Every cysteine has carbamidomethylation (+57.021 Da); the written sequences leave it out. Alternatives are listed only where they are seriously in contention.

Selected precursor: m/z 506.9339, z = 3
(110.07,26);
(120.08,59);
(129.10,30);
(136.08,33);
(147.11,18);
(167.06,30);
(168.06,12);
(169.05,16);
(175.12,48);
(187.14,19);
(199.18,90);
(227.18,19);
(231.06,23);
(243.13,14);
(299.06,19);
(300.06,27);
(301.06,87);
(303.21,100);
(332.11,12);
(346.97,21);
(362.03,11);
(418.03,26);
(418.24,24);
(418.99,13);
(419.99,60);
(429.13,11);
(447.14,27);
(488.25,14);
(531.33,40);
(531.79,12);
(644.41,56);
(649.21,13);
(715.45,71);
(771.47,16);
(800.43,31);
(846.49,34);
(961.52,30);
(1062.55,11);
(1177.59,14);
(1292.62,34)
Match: LLN[Deamidated]DTDMAIIDKR
Est. probability: 98%
Runners-up: none
Modifications: deamidation on N3
Molecular formula: C64H111N17O23S
Monoisotopic mass: 1517.7759 Da
Error: +2.6 ppm
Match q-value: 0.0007
Protein's organism: Enterobacter cloacae
Precursor neutral mass: 1517.780 Da
Matched peaks:
- 175.12: y1+
- 199.18: a2+
- 227.18: b2+
- 231.06: int(N[Deamidated]D)
- 303.21: y2+
- 332.11: int(N[Deamidated]DT)
- 418.24: y3+
- 447.14: int(N[Deamidated]DTD)
- 531.33: y4+
- 531.79: y9++
- 644.41: y5+
- 715.45: y6+
- 846.49: y7+
- 961.52: y8+
- 1177.59: y10+
- 1292.62: y11+

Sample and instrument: The biological source of the sample is Enterobacter cloacae. Sample conditions: strain: ATCC 23355; material: cell lysate; extract: streptavidin enrichment of click-labelled proteins. Peptides were generated by digestion with trypsin. Instrument used: Q Exactive Plus. Fragment m/z values are singly charged equivalents where a charge could be assigned, and as recorded otherwise.